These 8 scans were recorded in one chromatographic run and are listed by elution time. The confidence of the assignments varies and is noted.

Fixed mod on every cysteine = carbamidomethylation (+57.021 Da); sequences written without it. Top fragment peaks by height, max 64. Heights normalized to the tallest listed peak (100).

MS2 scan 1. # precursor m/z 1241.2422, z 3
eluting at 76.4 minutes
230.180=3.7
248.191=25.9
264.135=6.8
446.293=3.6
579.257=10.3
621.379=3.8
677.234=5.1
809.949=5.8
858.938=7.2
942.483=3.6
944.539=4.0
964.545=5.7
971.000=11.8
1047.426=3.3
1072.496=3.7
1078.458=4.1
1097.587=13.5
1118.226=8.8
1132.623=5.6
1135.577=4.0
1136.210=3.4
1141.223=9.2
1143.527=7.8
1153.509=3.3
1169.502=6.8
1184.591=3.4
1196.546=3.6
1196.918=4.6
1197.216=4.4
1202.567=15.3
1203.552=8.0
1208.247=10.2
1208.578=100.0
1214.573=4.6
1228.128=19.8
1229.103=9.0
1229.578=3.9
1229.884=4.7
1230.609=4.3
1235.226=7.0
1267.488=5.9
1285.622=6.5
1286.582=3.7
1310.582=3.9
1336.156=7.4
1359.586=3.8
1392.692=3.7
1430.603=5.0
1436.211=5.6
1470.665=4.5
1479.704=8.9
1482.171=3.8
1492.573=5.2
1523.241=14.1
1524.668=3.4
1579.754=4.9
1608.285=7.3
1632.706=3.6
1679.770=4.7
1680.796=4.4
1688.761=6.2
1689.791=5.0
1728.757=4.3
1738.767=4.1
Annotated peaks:
- y2+, 248.191
- y10+, 1132.623
- y17++, 942.483
- y18++, 971.000
- y21++, 1097.587
- y23++, 1184.591
- y24++, 1228.128
- y25++, 1285.622
- y26++, 1336.156
- y27++, 1392.692
- y28++, 1436.211
- y29++, 1479.704
- y30++, 1523.241
- y32++, 1608.285
- y33+++, 1118.226
- b6+, 677.234
- b12+, 1267.488
- b27++, 1359.586
- y2-H2O+, 230.180
- b6-H3PO4+, 579.257
- b12-H3PO4+, 1169.502
- b15-H3PO4+, 1430.603
- b27-H3PO4++, 1310.582
- b31-H3PO4++, 1524.668
- b34-H3PO4++, 1688.761
- b34-H2O++, 1728.757
- p-H3PO4+++, 1208.578
- p-H2O+++, 1235.226
Ranked matches: {"SDS[Phospho]HGLSSSLTDSSSPGVGASCR[Label:13C(6)]PSSQPIMSQSLPK[Label:2H(4)]": "toss-up, 55%", "S[Phospho]DSHGLSSSLTDSSSPGVGASCR[Label:13C(6)]PSSQPIMSQSLPK[Label:2H(4)]": "long shot, 35%"}

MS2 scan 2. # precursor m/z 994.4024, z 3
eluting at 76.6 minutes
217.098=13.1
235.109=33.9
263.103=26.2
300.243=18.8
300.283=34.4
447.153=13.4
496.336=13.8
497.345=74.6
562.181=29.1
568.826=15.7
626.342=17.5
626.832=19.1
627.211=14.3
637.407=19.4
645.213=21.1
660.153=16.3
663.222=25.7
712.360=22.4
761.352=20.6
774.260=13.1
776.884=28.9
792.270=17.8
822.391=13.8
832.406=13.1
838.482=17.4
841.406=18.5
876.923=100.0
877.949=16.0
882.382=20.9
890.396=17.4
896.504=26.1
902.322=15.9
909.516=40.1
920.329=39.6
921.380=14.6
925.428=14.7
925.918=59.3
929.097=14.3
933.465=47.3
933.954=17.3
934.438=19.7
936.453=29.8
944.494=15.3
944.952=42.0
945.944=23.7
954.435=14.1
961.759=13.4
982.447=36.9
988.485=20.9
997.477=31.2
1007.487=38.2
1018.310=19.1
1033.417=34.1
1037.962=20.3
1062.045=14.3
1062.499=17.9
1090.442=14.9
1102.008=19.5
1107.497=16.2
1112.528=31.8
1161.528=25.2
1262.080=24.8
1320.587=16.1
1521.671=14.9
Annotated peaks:
- y4+, 497.345
- y8+, 936.453
- y9+, 1007.487
- y14+, 1521.671
- y14++, 761.352
- y16++, 890.396
- y17++, 925.918
- y18++, 982.447
- y21++, 1161.528
- b2+, 263.103
- b5+, 660.153
- b8+, 1018.310
- y6-H3PO4+, 637.407
- y8-H3PO4+, 838.482
- y9-H3PO4+, 909.516
- y11-H3PO4++, 568.826
- y12-H3PO4++, 626.342
- y14-H3PO4++, 712.360
- y15-H3PO4++, 776.884
- y16-H3PO4++, 841.406
- y17-H3PO4++, 876.923
- y18-H3PO4++, 933.465
- y19-NH3++, 1037.962
- y20-H2O++, 1102.008
- y21-H3PO4++, 1112.528
- b4-H3PO4+, 447.153
- b5-H3PO4+, 562.181
- b6-H3PO4+, 663.222
- b7-H3PO4+, 792.270
- b8-H3PO4+, 920.329
- b9-H3PO4+, 1033.417
- a2+, 235.109
- p-H3PO4+++, 961.759
Ranked matches: {"FDDS[Phospho]DTEQIAEEGDDNLANSAS[Phospho]PSK[Label:2H(4)]R[Label:13C(6)]": "very likely, 90%"}
Modified residues: phosphorylation on S4, phosphorylation on S22, a SILAC label on K25 and a heavy SILAC label on R26
Molecular formula: C107[13C]6H173[2H]4N33O57P2
Theoretical neutral mass: 2980.1894 Da
Precursor mass error: -1.3 ppm
Order not shown by the fragments: F1-D2, D3-D5, T6-Q8, G13-L17, N19-S22, P23-R26

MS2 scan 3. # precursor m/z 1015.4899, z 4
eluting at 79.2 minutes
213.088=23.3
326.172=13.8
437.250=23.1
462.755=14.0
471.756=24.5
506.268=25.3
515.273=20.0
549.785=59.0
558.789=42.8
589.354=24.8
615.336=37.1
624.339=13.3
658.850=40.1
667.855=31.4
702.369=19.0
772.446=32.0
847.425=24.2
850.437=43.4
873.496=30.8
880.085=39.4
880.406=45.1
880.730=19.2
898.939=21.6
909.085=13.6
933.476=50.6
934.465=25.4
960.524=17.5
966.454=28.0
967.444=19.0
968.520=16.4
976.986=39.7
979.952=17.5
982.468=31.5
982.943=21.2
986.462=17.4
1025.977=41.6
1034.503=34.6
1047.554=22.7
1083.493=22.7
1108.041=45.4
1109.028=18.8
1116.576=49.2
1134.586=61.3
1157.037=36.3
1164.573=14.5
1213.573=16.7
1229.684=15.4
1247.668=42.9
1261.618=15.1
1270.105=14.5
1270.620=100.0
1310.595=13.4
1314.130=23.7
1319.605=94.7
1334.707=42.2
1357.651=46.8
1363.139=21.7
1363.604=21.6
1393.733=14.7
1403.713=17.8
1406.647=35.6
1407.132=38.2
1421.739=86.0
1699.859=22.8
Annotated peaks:
- y5+, 589.354
- y10+, 1229.684
- y14+, 1699.859
- y14++, 850.437
- y16++, 982.468
- y17++, 1025.977
- y18++, 1083.493
- y19++, 1157.037
- y20++, 1213.573
- y22++, 1319.605
- y22+++, 880.085
- y23++, 1363.139
- y23+++, 909.085
- y24++, 1406.647
- b7+, 772.446
- b8+, 873.496
- b8++, 437.250
- b9+, 960.524
- b10+, 1047.554
- b11+, 1134.586
- b12+, 1247.668
- b12++, 624.339
- b13+, 1334.707
- b13++, 667.855
- b14+, 1421.739
- y16-H3PO4++, 933.476
- y17-H3PO4++, 976.986
- y18-H3PO4++, 1034.503
- y19-H3PO4++, 1108.041
- y20-H3PO4++, 1164.573
- y22-H3PO4++, 1270.620
- y22-H2O++, 1310.595
- y23-H3PO4++, 1314.130
- y24-H3PO4++, 1357.651
- b9-H2O++, 471.756
- b10-H2O++, 515.273
- b11-H2O+, 1116.576
- b11-H2O++, 558.789
- b12-H2O++, 615.336
- b13-H2O++, 658.850
- b14-H2O+, 1403.713
- b14-H2O++, 702.369
- b26-NH3++, 1407.132
- a14+, 1393.733
- int PD, 213.088
- int PDI, 326.172
Ranked matches: {"R[Label:13C(6)]PPSQSLTSSSLSSPDIFDSPS[Phospho]PEEDK[Label:2H(4)]EEHISLAHR[Label:13C(6)]": "very likely, 90%"}
Modified residues: a heavy SILAC label on R1, phosphorylation on S22, a SILAC label on K27 and a heavy SILAC label on R36
Molecular formula: C156[13C]12H261[2H]4N48O66P
Theoretical neutral mass: 4057.9247 Da
Precursor mass error: +1.4 ppm
Order not shown by the fragments: R1-L7, P15-D16, P21-S22, P23-D26, K27-I31, S32-R36

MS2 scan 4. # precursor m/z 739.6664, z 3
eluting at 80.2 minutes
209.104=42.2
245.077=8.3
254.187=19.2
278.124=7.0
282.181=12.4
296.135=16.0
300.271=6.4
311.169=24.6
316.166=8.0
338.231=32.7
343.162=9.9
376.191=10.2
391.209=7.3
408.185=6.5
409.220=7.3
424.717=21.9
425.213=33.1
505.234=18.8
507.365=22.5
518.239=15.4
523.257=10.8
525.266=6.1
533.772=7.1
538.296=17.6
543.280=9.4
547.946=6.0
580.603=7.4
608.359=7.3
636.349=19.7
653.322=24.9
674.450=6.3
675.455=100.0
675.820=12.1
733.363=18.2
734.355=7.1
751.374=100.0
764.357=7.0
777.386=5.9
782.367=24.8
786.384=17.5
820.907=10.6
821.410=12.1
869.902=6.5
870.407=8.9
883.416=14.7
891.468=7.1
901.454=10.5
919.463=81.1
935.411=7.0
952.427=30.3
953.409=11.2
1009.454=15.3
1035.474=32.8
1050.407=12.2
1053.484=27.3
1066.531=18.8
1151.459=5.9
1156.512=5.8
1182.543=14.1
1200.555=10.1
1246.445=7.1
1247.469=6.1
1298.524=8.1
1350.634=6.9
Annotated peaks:
- y2+, 311.169
- y3+, 425.213
- y4+, 538.296
- y5+, 653.322
- y6+, 782.367
- y7+, 883.416
- y8+, 1050.407
- y9+, 1151.459
- y10+, 1298.524
- b2+, 209.104
- b3+, 296.135
- b4+, 409.220
- b6+, 523.257
- b7+, 636.349
- b8+, 751.374
- b8++, 376.191
- b9++, 424.717
- b10+, 919.463
- b11+, 1066.531
- b11++, 533.772
- y3-NH3+, 408.185
- y6-H2O+, 764.357
- y8-H3PO4+, 952.427
- y9-H3PO4+, 1053.484
- y10-H3PO4+, 1200.555
- b3-H2O+, 278.124
- b4-H2O+, 391.209
- b8-H2O+, 733.363
- b10-H2O+, 901.454
- a10+, 891.468
- int ED, 245.077
- int PAF, 316.166
- int DLN, 343.162
Ranked matches: {"AHSLGGLDPAFTS[Phospho]TEDLNCK[Label:2H(4)]": "very likely, 95%"}
Modified residues: phosphorylation on S13 and a SILAC label on K20
Molecular formula: C90H138[2H]4N25O36PS
Theoretical neutral mass: 2215.9759 Da
Precursor mass error: +0.7 ppm
Order not shown by the fragments: A1-H2, C19-K20

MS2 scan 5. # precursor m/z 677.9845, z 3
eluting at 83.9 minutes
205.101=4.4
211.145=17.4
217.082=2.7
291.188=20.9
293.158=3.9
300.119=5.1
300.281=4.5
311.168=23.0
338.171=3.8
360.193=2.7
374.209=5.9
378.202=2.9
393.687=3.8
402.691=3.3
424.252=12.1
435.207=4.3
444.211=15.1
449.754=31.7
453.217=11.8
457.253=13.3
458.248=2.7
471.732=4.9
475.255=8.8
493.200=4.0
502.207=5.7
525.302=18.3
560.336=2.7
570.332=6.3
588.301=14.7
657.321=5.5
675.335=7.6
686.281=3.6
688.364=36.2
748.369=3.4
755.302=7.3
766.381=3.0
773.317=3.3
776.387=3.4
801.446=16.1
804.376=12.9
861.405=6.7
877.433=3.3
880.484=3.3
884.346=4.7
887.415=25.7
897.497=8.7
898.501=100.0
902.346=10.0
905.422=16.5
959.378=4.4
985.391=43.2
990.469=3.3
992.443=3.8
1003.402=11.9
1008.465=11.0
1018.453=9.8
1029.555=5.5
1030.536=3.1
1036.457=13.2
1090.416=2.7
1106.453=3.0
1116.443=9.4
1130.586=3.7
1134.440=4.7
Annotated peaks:
- y2+, 311.168
- y3+, 424.252
- y4+, 525.302
- y5+, 688.364
- y6+, 801.446
- y7+, 898.501
- y7++, 449.754
- y8+, 1029.555
- y9+, 1130.586
- b2+, 291.188
- b5+, 686.281
- b6+, 773.317
- b7+, 902.346
- b8+, 1003.402
- b8++, 502.207
- b9+, 1134.440
- b14++, 861.405
- y2-H2O+, 293.158
- y7-H2O+, 880.484
- b5-H3PO4+, 588.301
- b6-H3PO4+, 675.335
- b6-H2O+, 755.302
- b6-H3PO4++, 338.171
- b7-H3PO4+, 804.376
- b7-H2O+, 884.346
- b7-H3PO4++, 402.691
- b8-H3PO4+, 905.422
- b8-H2O+, 985.391
- b8-H3PO4++, 453.217
- b8-H2O++, 493.200
- b9-H3PO4+, 1036.457
- b9-H2O+, 1116.443
- a9+, 1106.453
- int PL, 211.145
- int SE, 217.082
- int LYT-H2O, 360.193
- int PLY, 374.209
- int LYT, 378.202
- int PLYT, 475.255
- int PLYTLC, 748.369
Ranked matches: {"R[Label:13C(6)]QPS[Phospho]MSETMPLYTLCK[Label:2H(4)]": "near certain, 99%"}
Modified residues: a heavy SILAC label on R1, phosphorylation on S4 and a SILAC label on K16
Molecular formula: C76[13C]6H133[2H]4N22O29PS3
Theoretical neutral mass: 2030.9274 Da
Precursor mass error: +2.1 ppm
Order not shown by the fragments: R1-Q2, P3-M5, C15-K16

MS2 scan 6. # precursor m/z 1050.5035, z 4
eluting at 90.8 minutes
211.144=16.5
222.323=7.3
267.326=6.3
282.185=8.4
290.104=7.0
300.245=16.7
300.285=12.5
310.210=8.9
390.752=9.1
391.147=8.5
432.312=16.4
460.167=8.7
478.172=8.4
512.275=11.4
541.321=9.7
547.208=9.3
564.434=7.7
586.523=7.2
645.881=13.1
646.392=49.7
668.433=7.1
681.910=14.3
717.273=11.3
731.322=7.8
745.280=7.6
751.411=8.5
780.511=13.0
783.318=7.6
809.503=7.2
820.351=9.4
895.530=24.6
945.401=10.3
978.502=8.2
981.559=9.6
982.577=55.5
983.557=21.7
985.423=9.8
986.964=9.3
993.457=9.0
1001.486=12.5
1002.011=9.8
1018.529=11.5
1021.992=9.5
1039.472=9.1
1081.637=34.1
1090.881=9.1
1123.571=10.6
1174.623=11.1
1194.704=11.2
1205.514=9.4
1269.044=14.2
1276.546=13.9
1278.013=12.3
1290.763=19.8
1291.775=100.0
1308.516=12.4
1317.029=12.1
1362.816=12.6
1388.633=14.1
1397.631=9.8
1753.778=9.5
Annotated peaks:
- y4+, 432.312
- y5+, 564.434
- y7+, 780.511
- y7++, 390.752
- y12+, 1290.763
- b3+, 290.104
- b4+, 391.147
- b5+, 478.172
- b24++, 1278.013
- b34++, 1753.778
- b5-H2O+, 460.167
- b6-H2O+, 547.208
- b10-H3PO4+, 945.401
Ranked matches: {"SSDTSSTS[Phospho]PLNSSASQEELHQDEGLVAAPIVSNSEK[Label:2H(4)]PIAK[Label:2H(4)]": "toss-up, 45%", "SSDTSSTSPLNS[Phospho]SASQEELHQDEGLVAAPIVSNSEK[Label:2H(4)]PIAK[Label:2H(4)]": "long shot, 10%", "SSDTSSTSPLNSS[Phospho]ASQEELHQDEGLVAAPIVSNSEK[Label:2H(4)]PIAK[Label:2H(4)]": "long shot, 10%", "SSDTSSTSPLNSSAS[Phospho]QEELHQDEGLVAAPIVSNSEK[Label:2H(4)]PIAK[Label:2H(4)]": "long shot, 10%", "other": "long shot, 25%"}

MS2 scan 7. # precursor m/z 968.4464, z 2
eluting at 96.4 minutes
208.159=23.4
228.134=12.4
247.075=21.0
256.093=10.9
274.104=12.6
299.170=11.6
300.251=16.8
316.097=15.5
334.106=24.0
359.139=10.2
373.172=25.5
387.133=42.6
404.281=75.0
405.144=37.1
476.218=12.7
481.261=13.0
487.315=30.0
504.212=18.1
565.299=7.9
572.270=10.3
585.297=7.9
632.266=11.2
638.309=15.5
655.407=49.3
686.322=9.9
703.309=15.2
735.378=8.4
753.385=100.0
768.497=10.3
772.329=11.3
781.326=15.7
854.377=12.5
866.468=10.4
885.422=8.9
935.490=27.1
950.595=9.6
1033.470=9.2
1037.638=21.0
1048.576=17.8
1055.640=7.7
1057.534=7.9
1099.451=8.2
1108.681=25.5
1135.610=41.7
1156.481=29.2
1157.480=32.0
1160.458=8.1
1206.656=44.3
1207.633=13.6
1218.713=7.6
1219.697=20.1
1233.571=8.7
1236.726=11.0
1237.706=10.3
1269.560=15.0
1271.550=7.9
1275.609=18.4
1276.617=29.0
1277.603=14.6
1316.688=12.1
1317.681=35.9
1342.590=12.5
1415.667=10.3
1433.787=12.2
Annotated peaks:
- y2+, 208.159
- y4+, 404.281
- y5+, 585.297
- y7+, 753.385
- y8+, 866.468
- y9+, 1033.470
- b2+, 247.075
- b3+, 334.106
- b4+, 405.144
- b5+, 504.212
- b6+, 632.266
- b7+, 703.309
- y5-H3PO4+, 487.315
- y7-H3PO4+, 655.407
- y7-H2O+, 735.378
- y8-H3PO4+, 768.497
- y9-H3PO4+, 935.490
- y10-H3PO4+, 1048.576
- y11-H3PO4+, 1135.610
- b3-H2O+, 316.097
- b4-H2O+, 387.133
- b8-H2O+, 772.329
- b9-H2O+, 885.422
- a5+, 476.218
- int VQ, 228.134
- int DSA-H2O, 256.093
- int DSA, 274.104
- int AVQ, 299.170
- int DSAV, 373.172
Ranked matches: {"MDSAVQASLS[Phospho]LPAT[Phospho]PVGK[Label:2H(4)]": "near certain, 99%"}
Modified residues: phosphorylation on S10, phosphorylation on T14 and a SILAC label on K18
Molecular formula: C76H128[2H]4N20O32P2S
Theoretical neutral mass: 1934.8764 Da
Precursor mass error: +1.0 ppm
Order not shown by the fragments: M1-D2, S8-L9, P12-A13, P15-V16, G17-K18

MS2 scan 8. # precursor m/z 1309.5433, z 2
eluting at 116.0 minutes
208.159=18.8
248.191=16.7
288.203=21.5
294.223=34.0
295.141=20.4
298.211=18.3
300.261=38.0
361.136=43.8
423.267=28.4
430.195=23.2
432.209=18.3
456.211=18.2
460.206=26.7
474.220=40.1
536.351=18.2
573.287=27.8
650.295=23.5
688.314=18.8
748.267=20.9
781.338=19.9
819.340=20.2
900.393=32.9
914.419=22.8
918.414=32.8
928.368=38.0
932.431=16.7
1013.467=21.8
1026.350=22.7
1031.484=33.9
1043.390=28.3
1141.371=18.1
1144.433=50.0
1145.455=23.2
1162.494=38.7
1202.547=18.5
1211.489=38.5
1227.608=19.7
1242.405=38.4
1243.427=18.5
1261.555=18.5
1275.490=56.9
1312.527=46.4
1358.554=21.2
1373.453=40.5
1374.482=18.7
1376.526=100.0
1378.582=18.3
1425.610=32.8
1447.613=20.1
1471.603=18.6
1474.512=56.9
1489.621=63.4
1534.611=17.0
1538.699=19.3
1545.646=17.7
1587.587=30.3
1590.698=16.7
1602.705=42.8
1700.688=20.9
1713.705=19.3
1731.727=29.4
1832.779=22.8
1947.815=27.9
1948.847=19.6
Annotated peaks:
- y2+, 208.159
- y6+, 748.267
- y8+, 1026.350
- y9+, 1141.371
- y10+, 1242.405
- y11+, 1373.453
- y12+, 1474.512
- y13+, 1587.587
- y14+, 1700.688
- b5+, 460.206
- b6+, 573.287
- b7+, 688.314
- b9+, 918.414
- b10+, 1031.484
- y6-H3PO4+, 650.295
- y7-H3PO4+, 781.338
- y8-H3PO4+, 928.368
- y9-H3PO4+, 1043.390
- y10-H3PO4+, 1144.433
- y11-H3PO4+, 1275.490
- y12-H3PO4+, 1376.526
- y13-H3PO4+, 1489.621
- y14-H3PO4+, 1602.705
- y15-H3PO4+, 1731.727
- y16-H3PO4+, 1832.779
- y17-H3PO4+, 1947.815
- b9-H2O+, 900.393
- b10-H2O+, 1013.467
- b12-H2O+, 1227.608
- a5+, 432.209
- int SSDA, 361.136
Ranked matches: {"VSSDALDTELLTMTDM[Oxidation]MS[Phospho]EDEGK[Label:2H(4)]": "toss-up, 60%", "VSSDALDTELLTMTDMM[Oxidation]S[Phospho]EDEGK[Label:2H(4)]": "toss-up, 40%"}

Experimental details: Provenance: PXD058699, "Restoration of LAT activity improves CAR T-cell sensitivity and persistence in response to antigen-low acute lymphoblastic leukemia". Species of origin: Homo sapiens. Sample conditions: strain: Jurkat (CD22BBz CAR clone) co-incubated with NALM6; material: cells; time: 15 min co-incubation; extract: phosphopeptides (TiO2 and Fe-NTA enrichment); fraction: high pH fraction 5. Enzymatic digestion was performed using trypsin. Data were collected with HCD fragmentation on Q Exactive HF-X.